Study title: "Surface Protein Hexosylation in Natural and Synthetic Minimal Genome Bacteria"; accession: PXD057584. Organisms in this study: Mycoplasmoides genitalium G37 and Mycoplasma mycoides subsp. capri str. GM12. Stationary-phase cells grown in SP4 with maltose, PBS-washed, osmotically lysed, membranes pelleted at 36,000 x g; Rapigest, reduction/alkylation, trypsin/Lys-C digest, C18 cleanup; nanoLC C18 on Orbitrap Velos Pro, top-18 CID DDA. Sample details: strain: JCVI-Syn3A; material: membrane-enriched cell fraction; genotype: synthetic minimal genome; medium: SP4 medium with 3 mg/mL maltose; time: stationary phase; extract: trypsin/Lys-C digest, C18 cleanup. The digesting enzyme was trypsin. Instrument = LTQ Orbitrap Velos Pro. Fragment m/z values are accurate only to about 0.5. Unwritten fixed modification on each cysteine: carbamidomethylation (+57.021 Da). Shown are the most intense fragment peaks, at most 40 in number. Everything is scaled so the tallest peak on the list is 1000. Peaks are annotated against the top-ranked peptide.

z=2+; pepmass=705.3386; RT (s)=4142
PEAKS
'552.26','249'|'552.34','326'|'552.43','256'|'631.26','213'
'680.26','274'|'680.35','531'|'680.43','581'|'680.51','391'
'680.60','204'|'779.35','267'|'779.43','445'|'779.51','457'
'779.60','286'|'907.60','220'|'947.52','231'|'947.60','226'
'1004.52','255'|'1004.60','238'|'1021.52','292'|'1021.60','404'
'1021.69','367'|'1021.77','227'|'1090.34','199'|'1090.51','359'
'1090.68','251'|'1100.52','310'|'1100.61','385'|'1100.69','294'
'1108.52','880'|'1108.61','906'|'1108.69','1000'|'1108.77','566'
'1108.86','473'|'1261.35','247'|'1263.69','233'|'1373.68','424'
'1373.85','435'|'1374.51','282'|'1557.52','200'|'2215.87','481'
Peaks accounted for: y9 = 1108.69; y5 = 680.43; y6 = 779.51; y8 = 1021.60; b9 = 1100.61; y4 = 552.34; y8-NH3 = 1004.52; y9-H2O = 1090.68; b10 = 1263.69; y7 = 907.60; b5 = 631.26
Assignment: DWSNQVQEIYK 99%
PTMs: none | Elemental formula: C63H92N16O21 | Theoretical neutral mass: 1408.6623 Da | Precursor mass error: +0.3 ppm | Cleavages seen: 8 of 10 | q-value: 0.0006 | Protein match: DNA-directed RNA polymerase subunit beta (rpoB, Q6MRX6) | Measured neutral mass: 1408.663 Da